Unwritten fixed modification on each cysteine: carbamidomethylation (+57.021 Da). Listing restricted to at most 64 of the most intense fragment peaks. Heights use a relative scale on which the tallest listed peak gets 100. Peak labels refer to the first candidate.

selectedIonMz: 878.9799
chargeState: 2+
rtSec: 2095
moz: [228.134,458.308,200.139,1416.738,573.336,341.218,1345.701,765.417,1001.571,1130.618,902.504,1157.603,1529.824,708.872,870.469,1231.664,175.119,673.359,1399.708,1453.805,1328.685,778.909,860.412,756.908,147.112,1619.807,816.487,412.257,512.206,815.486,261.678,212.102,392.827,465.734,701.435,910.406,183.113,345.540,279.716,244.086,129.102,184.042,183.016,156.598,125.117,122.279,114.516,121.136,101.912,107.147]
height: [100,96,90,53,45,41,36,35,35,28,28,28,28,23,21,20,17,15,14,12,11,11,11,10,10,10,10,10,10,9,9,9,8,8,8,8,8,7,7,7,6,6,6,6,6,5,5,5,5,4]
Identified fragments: b2 at 228.134 | y4 at 458.308 | a2 at 200.139 | y13 at 1416.738 | y5 at 573.336 | b3 at 341.218 | y12 at 1345.701 | y14++ at 765.417 | y9 at 1001.571 | y10 at 1130.618 | y8 at 902.504 | y14 at 1529.824 | y13++ at 708.872 | p-NH3++ at 870.469 | y11 at 1231.664 | y1 at 175.119 | y12++ at 673.359 | y13-NH3 at 1399.708 | y12-NH3 at 1328.685 | y14-NH3++ at 756.908 | b4 at 412.257 | y6 at 701.435
First choice: NIIANTEVSNKN[Deamidated]GLLR (75%) / NIIANTEVSNKN[Deamidated]GLIR (20%)
Precursor neutral mass: 1755.945 Da

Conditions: Species sampled: Prevotella intermedia ATCC 25611 = DSM 20706. Conditions of this sample: strain: ATCC 25611. The sample was digested using trypsin. Spectrometer: Orbitrap Fusion Lumos.